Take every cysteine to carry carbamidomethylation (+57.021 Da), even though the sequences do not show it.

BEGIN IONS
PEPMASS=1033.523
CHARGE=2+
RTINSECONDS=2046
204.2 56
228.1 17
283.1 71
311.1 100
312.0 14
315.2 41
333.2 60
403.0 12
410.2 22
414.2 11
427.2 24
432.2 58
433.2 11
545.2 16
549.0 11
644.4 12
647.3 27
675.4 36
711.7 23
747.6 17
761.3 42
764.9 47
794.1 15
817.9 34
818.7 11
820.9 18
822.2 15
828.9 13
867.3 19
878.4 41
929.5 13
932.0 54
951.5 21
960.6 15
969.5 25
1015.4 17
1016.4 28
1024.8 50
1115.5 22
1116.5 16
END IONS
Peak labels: {"y2 +GK": 204.2, "y3 +E": 333.2, "y4 +V": 432.2, "y5 +I": 545.2, "y6 +V": 644.4, "y8 +RE": 929.5, "y10 +GE": 1115.5, "y13²⁺ +HFE": 764.9, "y14²⁺ +Q": 828.9, "y15²⁺ +V": 878.4, "b2 +YF": 311.1, "b3 +V": 410.2, "b5 +QH": 675.4, "b7 +FE": 951.5, "b12²⁺": 761.3, "b13²⁺ +I": 817.9, "b15²⁺ +VE": 932.0, "b16²⁺ +G": 960.6, "y4-H2O": 414.2, "a2": 283.1, "a5 or b10²⁺": 647.3, "parent-H2O²⁺": 1024.8, "y4 13C": 433.2, "y10 13C": 1116.5}
Peptide call: YFVQHFEGEREVIVEGK
ID confidence: confident
Modified residues: none | Share of listed intensity explained: 73% | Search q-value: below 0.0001 | Protein: Actin-like segregation protein (alfA, S5DTP8) | Location: 121-137 | Measured neutral mass: 2065.031 Da | Stretches of unproven order: Y1-F2, F6-E7, G8-E9, R10-E11

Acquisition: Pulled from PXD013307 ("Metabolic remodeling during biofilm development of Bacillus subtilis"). The sample was sourced from Bacillus subtilis subsp. subtilis NCIB 3610 = ATCC 6051 = DSM 10. Sample details: strain: NCIB 3610; material: pellicle biofilm cells; time: 28 h. The peptides result from digestion with trypsin. The method of fragmentation was HCD. MS2 resolution: low (0.5 m/z tolerance).